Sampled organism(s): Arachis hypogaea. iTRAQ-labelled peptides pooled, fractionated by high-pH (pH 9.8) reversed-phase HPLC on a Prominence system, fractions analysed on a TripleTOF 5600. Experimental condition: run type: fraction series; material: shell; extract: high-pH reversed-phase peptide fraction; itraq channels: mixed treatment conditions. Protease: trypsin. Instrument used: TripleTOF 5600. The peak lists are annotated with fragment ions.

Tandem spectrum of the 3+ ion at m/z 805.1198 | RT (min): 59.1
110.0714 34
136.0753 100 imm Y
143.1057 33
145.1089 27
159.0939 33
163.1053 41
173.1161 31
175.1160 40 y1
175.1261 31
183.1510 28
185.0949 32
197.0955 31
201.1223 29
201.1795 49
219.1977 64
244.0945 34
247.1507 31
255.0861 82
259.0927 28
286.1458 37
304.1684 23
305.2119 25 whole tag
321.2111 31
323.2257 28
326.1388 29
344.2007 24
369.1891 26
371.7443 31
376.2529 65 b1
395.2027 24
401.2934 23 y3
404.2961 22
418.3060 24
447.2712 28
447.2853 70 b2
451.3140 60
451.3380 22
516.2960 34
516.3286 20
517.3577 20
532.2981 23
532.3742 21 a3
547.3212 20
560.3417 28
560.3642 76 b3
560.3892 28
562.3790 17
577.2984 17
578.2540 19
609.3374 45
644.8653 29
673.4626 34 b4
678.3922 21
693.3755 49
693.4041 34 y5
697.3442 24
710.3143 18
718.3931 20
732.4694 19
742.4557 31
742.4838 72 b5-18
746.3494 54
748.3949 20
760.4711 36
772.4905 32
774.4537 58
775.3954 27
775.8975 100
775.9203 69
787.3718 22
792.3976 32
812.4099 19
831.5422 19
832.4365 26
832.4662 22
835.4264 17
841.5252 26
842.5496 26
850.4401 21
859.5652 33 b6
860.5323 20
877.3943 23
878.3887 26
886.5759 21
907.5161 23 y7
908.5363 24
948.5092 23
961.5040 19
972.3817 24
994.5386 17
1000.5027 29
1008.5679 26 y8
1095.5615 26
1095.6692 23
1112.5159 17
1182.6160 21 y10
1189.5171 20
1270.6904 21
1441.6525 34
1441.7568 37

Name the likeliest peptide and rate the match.
(+304.21)-AAILSVLGDSSSTTLYEIIR
Estimated confidence: almost certain, 99%
Competing matches: nothing close

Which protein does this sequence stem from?
DRBM domain-containing protein (Ahy_B03g063009, A0A444ZVY1), residues 193 to 212.